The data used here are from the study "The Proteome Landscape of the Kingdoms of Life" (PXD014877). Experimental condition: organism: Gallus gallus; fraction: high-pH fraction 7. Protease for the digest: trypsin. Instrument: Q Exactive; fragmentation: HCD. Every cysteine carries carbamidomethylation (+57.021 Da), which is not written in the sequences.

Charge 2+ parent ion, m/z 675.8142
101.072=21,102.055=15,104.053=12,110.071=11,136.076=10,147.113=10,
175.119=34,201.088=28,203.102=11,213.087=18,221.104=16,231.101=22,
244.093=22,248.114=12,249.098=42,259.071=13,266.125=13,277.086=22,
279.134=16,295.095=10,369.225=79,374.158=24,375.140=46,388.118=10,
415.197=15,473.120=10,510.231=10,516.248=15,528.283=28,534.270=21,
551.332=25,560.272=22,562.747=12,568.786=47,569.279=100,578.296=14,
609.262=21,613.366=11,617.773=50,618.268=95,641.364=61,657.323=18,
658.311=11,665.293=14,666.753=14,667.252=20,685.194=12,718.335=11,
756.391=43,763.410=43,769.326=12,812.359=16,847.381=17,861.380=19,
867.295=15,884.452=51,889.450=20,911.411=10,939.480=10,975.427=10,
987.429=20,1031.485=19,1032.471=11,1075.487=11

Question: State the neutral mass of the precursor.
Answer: 1349.614 Da, the result of (m/z minus 1.00728) times 2.

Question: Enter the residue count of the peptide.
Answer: Length: 11 residues.

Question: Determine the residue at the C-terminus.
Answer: Alanine (A)

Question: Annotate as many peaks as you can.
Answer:
415.197: b3
528.283: b4
641.364: b5
756.391: b6
884.452: b7
1031.485: b8
516.248: b8²⁺
201.088: y2-H2O
613.366: a5
101.072: Q immonium
102.055: E immonium
104.053: M immonium

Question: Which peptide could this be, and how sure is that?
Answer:
1. REEIIDQM[+15.9949]TEA	very strong

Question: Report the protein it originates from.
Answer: Receptor-interacting serine/threonine-protein kinase 2 (RIPK2, Q5ZJT6, Gallus gallus), residues 486 to 496.

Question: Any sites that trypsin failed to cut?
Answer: Yes, 1; the enzyme did not cut after R1.

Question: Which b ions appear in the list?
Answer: b3, b4, b5, b6, b7 and b8.

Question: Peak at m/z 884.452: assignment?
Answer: The ion b7 gives the peak at m/z 884.452; it corresponds to the first 7 residues (REEIIDQ), charge 1+.